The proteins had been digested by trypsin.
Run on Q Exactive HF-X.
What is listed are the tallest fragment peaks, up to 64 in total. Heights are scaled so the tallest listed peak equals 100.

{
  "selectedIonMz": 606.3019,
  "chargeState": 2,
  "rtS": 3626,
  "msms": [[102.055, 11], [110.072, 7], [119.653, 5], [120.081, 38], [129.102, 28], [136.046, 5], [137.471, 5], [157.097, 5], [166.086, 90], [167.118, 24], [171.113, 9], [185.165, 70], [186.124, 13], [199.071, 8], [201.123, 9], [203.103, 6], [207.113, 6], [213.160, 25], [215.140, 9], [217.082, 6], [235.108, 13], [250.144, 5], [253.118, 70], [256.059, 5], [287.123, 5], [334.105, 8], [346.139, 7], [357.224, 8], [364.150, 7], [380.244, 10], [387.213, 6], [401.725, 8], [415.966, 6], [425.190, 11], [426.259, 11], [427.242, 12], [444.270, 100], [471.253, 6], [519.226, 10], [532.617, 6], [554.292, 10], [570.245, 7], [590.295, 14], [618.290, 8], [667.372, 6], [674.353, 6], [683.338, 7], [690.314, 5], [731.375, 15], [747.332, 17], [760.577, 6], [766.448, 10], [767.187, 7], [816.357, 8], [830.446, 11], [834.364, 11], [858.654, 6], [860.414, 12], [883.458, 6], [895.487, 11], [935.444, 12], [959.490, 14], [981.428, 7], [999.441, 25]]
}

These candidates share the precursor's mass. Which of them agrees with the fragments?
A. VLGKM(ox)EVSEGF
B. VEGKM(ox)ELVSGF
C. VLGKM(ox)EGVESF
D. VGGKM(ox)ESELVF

C
The b and y ions that match come to 5 for A, 2 for B, 8 for C and 4 for D.

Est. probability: 0.99
Annotated peaks: 102.055 [imm. E], 120.081 [imm. F], 129.102 [int(GV-CO)], 157.097 [int(GV)], 166.086 [y1], 171.113 [int(LG)], 185.165 [a2], 186.124 [int(GK)], 199.071 [int(ES-H2O)], 213.160 [b2], 217.082 [int(ES)], 235.108 [y2-H2O], 253.118 [y2], 334.105 [int(M(ox)EG)], 364.150 [y3-H2O], 674.353 [b6], 731.375 [b7], 766.448 [b8-CH4SO], 830.446 [b8], 895.487 [b9-CH4SO], 935.444 [y9-CH4SO], 959.490 [b9], 981.428 [y9-H2O], 999.441 [y9]